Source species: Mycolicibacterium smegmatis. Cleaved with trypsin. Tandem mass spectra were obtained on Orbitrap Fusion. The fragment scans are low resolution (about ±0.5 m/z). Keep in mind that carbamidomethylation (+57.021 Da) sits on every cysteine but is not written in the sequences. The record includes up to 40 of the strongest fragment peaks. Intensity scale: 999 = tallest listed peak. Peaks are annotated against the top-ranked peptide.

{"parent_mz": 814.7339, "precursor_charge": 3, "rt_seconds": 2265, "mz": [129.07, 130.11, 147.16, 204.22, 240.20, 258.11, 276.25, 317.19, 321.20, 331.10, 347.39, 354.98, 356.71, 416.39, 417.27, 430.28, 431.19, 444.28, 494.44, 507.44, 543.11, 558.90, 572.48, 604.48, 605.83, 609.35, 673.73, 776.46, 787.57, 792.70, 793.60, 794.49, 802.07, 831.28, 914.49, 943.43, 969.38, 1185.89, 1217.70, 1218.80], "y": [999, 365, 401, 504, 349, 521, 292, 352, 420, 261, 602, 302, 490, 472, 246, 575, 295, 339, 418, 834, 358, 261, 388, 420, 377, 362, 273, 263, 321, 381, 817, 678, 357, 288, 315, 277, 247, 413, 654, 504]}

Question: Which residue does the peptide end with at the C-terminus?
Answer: It is lysine (K).

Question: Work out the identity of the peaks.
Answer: 147.16 [y1], 276.25 [y2], 347.39 [y3], 494.44 [y4], 969.38 [y9], 792.70 [y15^2], 321.20 [b5^2], 356.71 [b6^2], 430.28 [b7^2], 1217.70 [b11], 609.35 [b11^2], 673.73 [b12^2], 802.07 [b14^2], 129.07 [a1 or y1-H2O], 1218.80 [b11 M+1]

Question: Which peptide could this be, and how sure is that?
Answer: RLFHSAFATADQKEGM[+15.9949]AAFAEK (almost certain)

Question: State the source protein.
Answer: Probable enoyl-CoA hydratase echA8 (MSMEG_5277, A0R2Y5), residues 229 to 250.

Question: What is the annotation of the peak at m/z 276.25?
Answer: The peak at m/z 276.25 belongs to y2, i.e. the last 2 residues (EK), charge 1+.

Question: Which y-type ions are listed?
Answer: y1, y2, y3, y4, y9 and y15.